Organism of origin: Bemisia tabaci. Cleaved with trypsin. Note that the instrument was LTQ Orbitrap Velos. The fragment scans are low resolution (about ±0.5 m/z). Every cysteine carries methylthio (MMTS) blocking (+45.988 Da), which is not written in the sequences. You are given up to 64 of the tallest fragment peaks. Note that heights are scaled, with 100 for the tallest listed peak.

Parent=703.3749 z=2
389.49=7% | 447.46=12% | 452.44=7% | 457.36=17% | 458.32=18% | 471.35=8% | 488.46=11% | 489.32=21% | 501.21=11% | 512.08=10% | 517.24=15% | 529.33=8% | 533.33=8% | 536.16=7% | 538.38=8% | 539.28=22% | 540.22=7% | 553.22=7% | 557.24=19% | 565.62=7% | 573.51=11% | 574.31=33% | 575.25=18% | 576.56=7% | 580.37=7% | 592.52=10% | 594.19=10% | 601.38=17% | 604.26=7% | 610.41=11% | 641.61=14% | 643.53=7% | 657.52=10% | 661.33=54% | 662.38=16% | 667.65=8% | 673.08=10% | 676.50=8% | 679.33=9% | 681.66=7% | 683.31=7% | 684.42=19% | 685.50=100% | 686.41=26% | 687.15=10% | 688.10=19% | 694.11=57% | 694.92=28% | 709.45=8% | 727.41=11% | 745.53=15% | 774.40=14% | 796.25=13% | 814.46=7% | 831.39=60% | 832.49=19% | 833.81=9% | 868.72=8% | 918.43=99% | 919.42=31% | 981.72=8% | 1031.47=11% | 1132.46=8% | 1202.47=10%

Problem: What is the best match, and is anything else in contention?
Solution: VSSTLSGLSGELAGK, probability 0.90

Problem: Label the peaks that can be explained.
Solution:
517.24 y5
574.31 y6
661.33 y7
774.40 y8
831.39 y9
918.43 y10
1031.47 y11
1132.46 y12
610.41 y13++
575.25 b6
727.41 b8-H2O
604.26 a7
557.24 b6-H2O or y6-NH3
694.11 parent-H2O++
662.38 y7 isotope
919.42 y10 isotope

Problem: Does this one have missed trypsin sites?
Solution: None were missed.

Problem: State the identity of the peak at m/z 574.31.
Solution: mz=574.31; ion=y6; description=the last 6 residues (GELAGK), charge 1+